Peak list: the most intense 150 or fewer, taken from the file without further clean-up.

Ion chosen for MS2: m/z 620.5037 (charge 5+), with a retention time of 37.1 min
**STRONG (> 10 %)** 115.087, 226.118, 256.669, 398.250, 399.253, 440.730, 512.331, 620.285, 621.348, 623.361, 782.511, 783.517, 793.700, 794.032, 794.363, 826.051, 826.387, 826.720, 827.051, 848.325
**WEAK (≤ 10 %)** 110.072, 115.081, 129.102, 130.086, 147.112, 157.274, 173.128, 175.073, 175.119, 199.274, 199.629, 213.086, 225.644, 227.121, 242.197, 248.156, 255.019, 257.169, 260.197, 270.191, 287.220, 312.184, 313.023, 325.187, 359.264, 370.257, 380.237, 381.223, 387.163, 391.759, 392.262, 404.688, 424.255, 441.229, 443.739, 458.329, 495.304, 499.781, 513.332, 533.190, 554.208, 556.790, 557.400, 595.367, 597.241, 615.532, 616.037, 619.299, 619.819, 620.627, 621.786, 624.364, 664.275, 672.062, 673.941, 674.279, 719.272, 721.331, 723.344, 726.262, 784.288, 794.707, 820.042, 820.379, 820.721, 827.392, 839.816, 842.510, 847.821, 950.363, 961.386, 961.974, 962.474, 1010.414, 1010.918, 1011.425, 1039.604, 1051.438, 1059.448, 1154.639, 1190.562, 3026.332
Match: RIQPQPPDEDGDHSDKEDEQPQVVVLK (confident, 99%)
Modified residues: none; Formula: C131H208N38O49; Theoretical neutral mass: 3097.4952 Da; Mass error: -4.2 ppm; Share of listed intensity explained: 67%; Protein: Uncharacterized protein KIAA1143 (KIAA1143, Q96AT1); Location: 37-63; Precursor neutral mass: 3097.482 Da
Peak annotations:
- imm H, 110.072
- y1-H2O, 129.102
- y1-NH3, 130.086
- y1, 147.112
- b3²⁺, 199.629
- int. PD, 213.086
- int. QP, 226.118
- int. QP iso1, 227.121
- a2, 242.197
- b4²⁺, 248.156
- y2, 260.197
- b2, 270.191
- b5²⁺, 312.184
- int. PQV, 325.187
- y3, 359.264
- a3, 370.257
- b3-H2O, 380.237
- b3-NH3, 381.223
- y7²⁺, 391.759
- y7²⁺ iso1, 392.262
- b3, 398.250
- b3 iso1, 399.253
- int. PQVV, 424.255
- y4, 458.329
- b4, 495.304
- int. PPDED, 554.208
- y5, 557.400
- a5, 595.367
- b5, 623.361
- b5 iso1, 624.364
- y7, 782.511
- y7 iso1, 783.517
- y21³⁺, 793.700
- y21³⁺ iso1, 794.032
- y21³⁺ iso2, 794.363
- y22³⁺, 826.051
- y22³⁺ iso1, 826.387
- y22³⁺ iso2, 826.720
- y22³⁺ iso3, 827.051
- y17²⁺, 961.974
- y17²⁺ iso1, 962.474
- y9, 1039.604
- y10, 1154.639

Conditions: Organism: Homo sapiens. The proteins had been digested by trypsin. Fragmentation by HCD.